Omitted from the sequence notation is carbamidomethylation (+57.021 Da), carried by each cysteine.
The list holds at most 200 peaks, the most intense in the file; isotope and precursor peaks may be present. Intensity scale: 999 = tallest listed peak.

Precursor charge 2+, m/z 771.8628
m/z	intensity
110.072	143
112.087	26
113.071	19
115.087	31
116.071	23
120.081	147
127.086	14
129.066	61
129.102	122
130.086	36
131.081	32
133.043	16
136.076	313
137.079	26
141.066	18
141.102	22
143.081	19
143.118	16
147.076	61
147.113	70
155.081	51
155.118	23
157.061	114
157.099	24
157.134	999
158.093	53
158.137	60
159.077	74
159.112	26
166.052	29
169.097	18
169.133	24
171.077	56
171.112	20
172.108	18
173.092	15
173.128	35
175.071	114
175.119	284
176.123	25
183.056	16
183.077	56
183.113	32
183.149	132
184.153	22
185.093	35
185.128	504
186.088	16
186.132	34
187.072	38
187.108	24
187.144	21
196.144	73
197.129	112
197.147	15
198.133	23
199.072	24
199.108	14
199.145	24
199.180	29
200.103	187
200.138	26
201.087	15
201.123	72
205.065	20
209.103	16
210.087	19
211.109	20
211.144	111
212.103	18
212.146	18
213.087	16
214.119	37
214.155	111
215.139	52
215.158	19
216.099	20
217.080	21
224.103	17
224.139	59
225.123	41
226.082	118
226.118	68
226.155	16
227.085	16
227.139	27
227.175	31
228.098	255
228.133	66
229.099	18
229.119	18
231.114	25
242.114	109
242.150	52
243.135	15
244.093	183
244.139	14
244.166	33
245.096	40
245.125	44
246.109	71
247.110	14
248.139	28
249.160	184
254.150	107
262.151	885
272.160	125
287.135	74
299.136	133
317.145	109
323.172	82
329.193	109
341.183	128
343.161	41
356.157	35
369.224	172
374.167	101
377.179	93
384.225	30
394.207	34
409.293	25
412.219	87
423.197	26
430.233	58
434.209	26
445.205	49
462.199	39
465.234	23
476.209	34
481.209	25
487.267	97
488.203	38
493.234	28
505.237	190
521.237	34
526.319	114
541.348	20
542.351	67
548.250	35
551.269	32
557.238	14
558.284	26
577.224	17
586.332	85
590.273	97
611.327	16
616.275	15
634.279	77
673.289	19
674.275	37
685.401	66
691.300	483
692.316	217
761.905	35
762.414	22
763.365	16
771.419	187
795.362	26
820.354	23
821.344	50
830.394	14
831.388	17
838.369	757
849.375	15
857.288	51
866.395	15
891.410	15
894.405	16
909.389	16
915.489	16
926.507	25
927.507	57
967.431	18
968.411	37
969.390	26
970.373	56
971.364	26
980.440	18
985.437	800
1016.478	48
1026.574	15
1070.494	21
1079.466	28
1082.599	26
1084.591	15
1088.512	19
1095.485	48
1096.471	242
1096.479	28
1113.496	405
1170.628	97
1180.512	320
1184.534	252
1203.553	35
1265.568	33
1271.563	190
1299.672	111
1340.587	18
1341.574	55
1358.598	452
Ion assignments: 175.119 y1 +R, 262.151 y2 +S, 377.179 y3 +D, 505.237 y4 +Q, 634.279 y5 +E, 691.300 y6 +G, 838.369 y7 +F, 985.437 y8 +F, 1113.496 y9 +Q, 1184.534 y10 +A, 1271.563 y11 +S, 1358.598 y12 +S, 185.128 b2 +AI, 272.160 b3 +S, 430.233 b5 +SA, 558.284 b6 +Q, 158.093 y1-NH3, 244.139 y2-H2O, 245.125 y2-NH3, 616.275 y5-H2O, 673.289 y6-H2O, 674.275 y6-NH3, 820.354 y7-H2O, 821.344 y7-NH3, 967.431 y8-H2O, 968.411 y8-NH3, 1095.485 y9-H2O, 1096.471 y9-NH3, 548.250 y9-H2O++, 1340.587 y12-H2O, 1341.574 y12-NH3, 254.150 b3-H2O, 341.183 b4-H2O, 412.219 b5-H2O, 157.134 a2, 244.166 a3, 131.081 internal SA-CO, 141.066 internal SA-H2O, 147.076 internal SS-CO, 157.061 internal SS-H2O, 159.077 internal SA, 172.108 internal AQ-CO, 173.128 internal IS-CO, 175.071 internal SS, 183.113 internal IS-H2O, 187.072 internal GE, 200.103 internal AQ, 201.123 internal IS, 216.099 internal QD-CO, 228.098 internal SSA-H2O, 244.093 internal QD, 246.109 internal SSA, 287.135 internal SAQ, 374.167 internal SSAQ, 462.199 internal FGEQ, 481.209 internal FFGE, 112.087 immonium R-NH3, 120.081 immonium F, 158.137 a2 13C, 176.123 y1 13C, 186.132 b2 13C, 229.099 internal SSA-H2O 13C, 245.096 internal QD 13C, 247.110 internal SSA 13C, 1096.479 y9-H2O 13C
Leading candidate: AISSAQFFGEQDSR
P(correct): 99%
Other contenders: none in contention
PTMs: none | Formula: C66H99N19O24 | Theoretical neutral mass: 1541.7110 Da | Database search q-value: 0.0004 | Observed mass: 1541.711 Da

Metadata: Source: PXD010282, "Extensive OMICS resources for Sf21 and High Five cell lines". Species listed for the study: Spodoptera frugiperda and Trichoplusia ni. Sample details: strain: Sf21; material: cells; extract: tryptic peptides, high pH reversed-phase prefractionated; method: MaxQuant Andromeda peak list, HCD FTMS. The protease here was trypsin. Charge deconvolution was applied to those fragments whose charge was readable.